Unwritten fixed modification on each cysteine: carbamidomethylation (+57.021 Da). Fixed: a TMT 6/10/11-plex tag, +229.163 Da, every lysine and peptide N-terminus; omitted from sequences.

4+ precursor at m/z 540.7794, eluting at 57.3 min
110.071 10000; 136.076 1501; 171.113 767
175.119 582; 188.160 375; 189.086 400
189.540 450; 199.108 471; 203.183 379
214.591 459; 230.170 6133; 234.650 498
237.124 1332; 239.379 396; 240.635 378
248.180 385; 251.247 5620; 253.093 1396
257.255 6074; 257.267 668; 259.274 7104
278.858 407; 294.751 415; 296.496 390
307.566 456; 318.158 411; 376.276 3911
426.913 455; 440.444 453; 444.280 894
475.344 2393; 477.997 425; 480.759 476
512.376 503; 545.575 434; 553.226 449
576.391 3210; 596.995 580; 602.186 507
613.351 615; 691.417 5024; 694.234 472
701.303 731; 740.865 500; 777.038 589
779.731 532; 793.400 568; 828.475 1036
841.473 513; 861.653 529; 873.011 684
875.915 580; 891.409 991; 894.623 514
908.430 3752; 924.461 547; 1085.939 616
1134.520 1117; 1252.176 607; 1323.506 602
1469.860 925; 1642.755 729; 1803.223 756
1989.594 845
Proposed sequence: REYDDPEPTHDTVK
P(correct): 0.99
Mods: only the fixed ones; Formula: C88[13C]8H148N22[15N]2O32; Mass error: -0.7 ppm; Explained intensity: 46%; Bond coverage: 8 of 13; Neutral mass: 2159.088 Da; Stretches of unproven order: R1-D4, P6-E7, P8-T9
Fragment matches: 110.071 immonium H, 136.076 immonium Y, 230.170 intact tag, 376.276 y1, 475.344 y2, 576.391 y3, 691.417 y4, 793.400 b4, 828.475 y5, 891.409 b5-NH3, 908.430 b5, 1134.520 b7

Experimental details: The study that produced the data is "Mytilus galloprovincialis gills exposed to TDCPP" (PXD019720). Sampled organism(s): Mytilus galloprovincialis. Recorded for this sample: run type: fraction series; material: gills; mixed conditions: control, solvent control (acetone) and TDCPP 10 µg/L at 7 and 28 days; extract: high pH reversed-phase peptide fraction; fraction: fraction 3. The protease used was trypsin. Source instrument: LTQ Orbitrap Elite.